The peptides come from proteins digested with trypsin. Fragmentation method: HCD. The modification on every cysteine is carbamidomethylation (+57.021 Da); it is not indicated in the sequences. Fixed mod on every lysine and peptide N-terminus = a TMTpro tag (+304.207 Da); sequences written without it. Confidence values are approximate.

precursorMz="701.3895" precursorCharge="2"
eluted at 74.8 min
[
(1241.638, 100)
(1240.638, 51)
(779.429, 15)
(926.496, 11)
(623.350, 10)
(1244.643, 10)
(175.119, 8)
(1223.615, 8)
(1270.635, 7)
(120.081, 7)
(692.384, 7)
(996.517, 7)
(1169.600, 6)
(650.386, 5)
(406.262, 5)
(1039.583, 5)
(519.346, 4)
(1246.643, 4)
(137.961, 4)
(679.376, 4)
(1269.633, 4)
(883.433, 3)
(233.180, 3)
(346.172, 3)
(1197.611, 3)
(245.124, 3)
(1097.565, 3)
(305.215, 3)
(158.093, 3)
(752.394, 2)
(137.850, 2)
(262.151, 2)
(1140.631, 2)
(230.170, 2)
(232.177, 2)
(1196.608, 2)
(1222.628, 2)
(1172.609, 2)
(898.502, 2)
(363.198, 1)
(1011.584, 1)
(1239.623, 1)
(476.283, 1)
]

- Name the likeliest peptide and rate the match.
  TLMEFITSR - 99%

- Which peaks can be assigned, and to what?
  175.119: y1
262.151: y2
363.198: y3
476.283: y4
623.350: y5
752.394: y6
883.433: y7
996.517: y8
406.262: b1
519.346: b2
650.386: b3
779.429: b4
926.496: b5
1039.583: b6
1140.631: b7
158.093: y1-17
245.124: y2-17
346.172: y3-17
898.502: a5
1011.584: a6
692.384: prec-18^2+
120.081: imm. F
305.215: cleaved tag

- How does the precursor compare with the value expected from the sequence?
  Error -1.0 ppm vs. calculated m/z 701.3902.

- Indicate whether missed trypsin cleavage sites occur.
  Count: 0.

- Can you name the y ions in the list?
  y1, y2, y3, y4, y5, y6, y7 and y8.